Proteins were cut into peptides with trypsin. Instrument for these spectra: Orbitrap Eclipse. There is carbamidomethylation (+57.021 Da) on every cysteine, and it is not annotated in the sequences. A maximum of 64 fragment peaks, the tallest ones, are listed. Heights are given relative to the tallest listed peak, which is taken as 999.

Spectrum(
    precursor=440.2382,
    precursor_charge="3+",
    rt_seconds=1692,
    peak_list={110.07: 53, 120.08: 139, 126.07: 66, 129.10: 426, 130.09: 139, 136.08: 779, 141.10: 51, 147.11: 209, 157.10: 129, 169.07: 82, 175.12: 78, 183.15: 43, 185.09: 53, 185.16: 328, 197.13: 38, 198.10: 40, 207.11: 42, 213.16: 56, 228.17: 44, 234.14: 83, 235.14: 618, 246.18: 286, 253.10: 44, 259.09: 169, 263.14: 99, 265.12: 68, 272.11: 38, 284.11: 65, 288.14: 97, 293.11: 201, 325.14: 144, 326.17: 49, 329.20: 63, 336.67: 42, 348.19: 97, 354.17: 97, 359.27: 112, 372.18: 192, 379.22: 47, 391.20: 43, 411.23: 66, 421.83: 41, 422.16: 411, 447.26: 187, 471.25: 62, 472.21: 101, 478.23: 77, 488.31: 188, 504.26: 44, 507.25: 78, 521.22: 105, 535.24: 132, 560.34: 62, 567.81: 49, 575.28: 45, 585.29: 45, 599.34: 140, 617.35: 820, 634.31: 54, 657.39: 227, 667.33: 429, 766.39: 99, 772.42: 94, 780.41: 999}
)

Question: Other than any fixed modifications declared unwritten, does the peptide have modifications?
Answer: No, there is none to report.

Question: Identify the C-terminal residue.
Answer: K = lysine.

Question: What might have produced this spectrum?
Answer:
1. SPAYKDPLVNSK | 99%

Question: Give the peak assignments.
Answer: y1-H2O = 129.10; y1-NH3 = 130.09; imm(Y) = 136.08; y1 = 147.11; a2 = 157.10; b2 = 185.09; y2 = 234.14; int. DPL = 326.17; y6++ = 329.20; y3 = 348.19; y11+++ = 411.23; y4 = 447.26; int. AYKD = 478.23; y5 = 560.34; y10++ = 567.81; int. PAYKD = 575.28; y6 = 657.39; y7 = 772.42
Likely co-fragmented peptide: VYEEIVK [z=2] - y2 = 246.18; b2 = 263.14; y3 = 359.27; y4 = 488.31; b4 = 521.22; y5 = 617.35; b5 = 634.31; y6 = 780.41